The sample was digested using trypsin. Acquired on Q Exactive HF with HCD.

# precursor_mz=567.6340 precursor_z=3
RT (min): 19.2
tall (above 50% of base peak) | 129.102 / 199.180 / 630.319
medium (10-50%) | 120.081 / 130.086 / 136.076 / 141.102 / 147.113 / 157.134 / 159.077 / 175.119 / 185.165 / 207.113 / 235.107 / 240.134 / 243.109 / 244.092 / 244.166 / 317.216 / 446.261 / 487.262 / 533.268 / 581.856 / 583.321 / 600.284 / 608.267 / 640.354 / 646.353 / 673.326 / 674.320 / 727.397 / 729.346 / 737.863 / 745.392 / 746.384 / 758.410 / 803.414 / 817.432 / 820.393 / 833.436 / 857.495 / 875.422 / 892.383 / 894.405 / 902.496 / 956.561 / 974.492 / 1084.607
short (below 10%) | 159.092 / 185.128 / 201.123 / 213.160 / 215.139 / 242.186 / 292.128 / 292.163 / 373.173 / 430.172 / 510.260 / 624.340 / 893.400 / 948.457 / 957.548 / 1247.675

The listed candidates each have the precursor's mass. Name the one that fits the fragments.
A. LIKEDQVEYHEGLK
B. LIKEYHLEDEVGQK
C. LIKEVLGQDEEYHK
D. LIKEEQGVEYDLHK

The answer is LIKEDQVEYHEGLK, option A.

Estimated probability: 99%
Ion assignments:
129.102  y1-H2O
130.086  y1-NH3
136.076  imm Y
147.113  y1
199.180  a2
242.186  y2-H2O
292.163  y5²⁺
317.216  y3
373.173  int(KED)
430.172  int(EYH)
446.261  y4
583.321  y5
600.284  y10-H2O²⁺
727.397  b6
729.346  y6-NH3
737.863  y12²⁺
746.384  y6
875.422  y7
974.492  y8